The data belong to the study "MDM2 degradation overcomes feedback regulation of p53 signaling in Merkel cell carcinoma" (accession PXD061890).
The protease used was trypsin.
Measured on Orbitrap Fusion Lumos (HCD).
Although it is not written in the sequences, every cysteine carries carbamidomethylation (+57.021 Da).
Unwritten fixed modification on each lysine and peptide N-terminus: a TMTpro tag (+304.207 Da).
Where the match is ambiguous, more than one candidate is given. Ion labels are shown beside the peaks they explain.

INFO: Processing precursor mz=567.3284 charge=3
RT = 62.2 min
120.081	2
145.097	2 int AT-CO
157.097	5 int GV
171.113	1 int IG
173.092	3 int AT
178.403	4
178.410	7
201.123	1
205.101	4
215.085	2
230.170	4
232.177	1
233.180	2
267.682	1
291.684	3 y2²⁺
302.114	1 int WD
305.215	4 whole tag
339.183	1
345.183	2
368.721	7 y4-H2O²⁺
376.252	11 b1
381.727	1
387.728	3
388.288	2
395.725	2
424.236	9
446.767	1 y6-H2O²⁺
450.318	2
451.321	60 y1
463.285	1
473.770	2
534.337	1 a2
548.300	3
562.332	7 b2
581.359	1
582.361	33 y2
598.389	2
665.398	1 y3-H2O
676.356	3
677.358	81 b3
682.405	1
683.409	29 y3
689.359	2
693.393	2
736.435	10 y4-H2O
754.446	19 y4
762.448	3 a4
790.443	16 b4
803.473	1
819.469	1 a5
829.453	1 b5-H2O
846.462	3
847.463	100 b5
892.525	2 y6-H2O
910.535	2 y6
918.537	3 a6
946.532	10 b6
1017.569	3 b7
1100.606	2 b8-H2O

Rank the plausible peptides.
AWDIGVATMK 0.99

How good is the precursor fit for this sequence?
Compared with the calculated m/z (567.3281), the error amounts to +0.6 ppm.

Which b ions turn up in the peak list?
b1, b2, b3, b4, b5, b6 and b7.